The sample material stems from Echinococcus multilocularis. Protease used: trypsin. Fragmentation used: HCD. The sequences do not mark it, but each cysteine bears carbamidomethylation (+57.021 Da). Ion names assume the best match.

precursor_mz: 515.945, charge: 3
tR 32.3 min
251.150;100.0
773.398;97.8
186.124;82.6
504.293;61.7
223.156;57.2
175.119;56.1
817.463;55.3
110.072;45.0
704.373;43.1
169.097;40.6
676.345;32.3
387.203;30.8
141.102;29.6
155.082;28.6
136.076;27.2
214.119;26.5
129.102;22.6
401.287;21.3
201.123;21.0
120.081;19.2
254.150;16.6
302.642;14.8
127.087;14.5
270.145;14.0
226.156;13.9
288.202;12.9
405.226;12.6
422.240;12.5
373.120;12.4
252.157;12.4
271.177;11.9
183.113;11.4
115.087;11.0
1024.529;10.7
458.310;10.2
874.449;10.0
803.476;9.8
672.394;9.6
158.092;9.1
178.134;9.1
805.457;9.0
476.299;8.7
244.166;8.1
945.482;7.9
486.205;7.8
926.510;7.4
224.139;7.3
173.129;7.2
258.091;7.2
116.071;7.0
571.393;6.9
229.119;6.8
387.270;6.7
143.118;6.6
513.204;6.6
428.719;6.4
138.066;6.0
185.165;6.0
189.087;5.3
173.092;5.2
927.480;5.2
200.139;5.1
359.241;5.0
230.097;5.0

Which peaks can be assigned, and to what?
110.072,immonium H
127.087,int PG-CO
141.102,int PA-CO
155.082,int PG
158.092,y1-NH3
169.097,int PA
173.092,int AT
175.119,y1
201.123,int DL-CO
223.156,a2
229.119,int DL
230.097,int PC-CO
251.150,b2
254.150,int PGV
258.091,int PC
270.145,int PAT
271.177,y2-NH3
288.202,y2
373.120,int PCD
387.203,y6²⁺
401.287,y3
405.226,b4
422.240,int PGVPA
428.719,y7-H2O²⁺
476.299,a5
486.205,int PCDL
504.293,b5
676.345,y5
773.398,y6
874.449,y7
927.480,y8-H2O
945.482,y8
1024.529,y9-H2O

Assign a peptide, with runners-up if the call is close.
HLPGVPATPCDLIR (99%)